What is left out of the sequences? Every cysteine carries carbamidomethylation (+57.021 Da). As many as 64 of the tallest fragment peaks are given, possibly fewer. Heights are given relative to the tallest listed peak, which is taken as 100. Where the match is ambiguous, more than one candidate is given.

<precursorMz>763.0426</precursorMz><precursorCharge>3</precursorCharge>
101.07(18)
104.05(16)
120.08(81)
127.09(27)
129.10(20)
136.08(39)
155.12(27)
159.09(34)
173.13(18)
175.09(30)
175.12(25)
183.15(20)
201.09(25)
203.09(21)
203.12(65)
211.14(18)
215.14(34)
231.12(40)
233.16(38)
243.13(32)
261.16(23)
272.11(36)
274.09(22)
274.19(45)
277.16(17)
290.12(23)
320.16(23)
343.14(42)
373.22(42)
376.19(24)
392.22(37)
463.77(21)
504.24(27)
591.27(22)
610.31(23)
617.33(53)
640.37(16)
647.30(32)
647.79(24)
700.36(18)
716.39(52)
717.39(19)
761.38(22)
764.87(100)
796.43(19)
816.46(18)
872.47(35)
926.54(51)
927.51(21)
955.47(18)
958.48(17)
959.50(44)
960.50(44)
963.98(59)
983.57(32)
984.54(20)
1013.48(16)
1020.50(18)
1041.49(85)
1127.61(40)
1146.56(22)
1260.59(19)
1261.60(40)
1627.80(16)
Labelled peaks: y1 (175.12); y2 (274.19); y4 (504.24); y5 (617.33); y6 (716.39); y8 (926.54); y8++ (463.77); y11 (1127.61); y19++ (963.98); b2 (203.09); b3 (290.12); y19-NH3++ (955.47); b3-H2O (272.11); b4-H2O (343.14); a2 (175.09); Imm-Q (101.07); Imm-M (104.05); Imm-F (120.08)
Interpretation: AMSAPGNAQFGQGSGPIVLDDVR (0.99)
Mods: none
Molecular formula: C97H155N29O33S
Calculated monoisotopic mass: 2286.1063 Da
Precursor mass error: -0.1 ppm
Matched intensity: 32%
Bonds covered: 10 of 22
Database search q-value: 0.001
Protein: Scavenger receptor cysteine-rich domain-containing protein DMBT1 (DMBT1, Q9UGM3)
Cleavage: one end was not made by the enzyme

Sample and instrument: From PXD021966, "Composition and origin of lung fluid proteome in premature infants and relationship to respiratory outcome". The material is from Homo sapiens. Sample conditions: material: tracheal aspirate; clinical group: intubated premature infant with lung injury. The proteins were cleaved with trypsin. Acquisition: HCD on Q Exactive.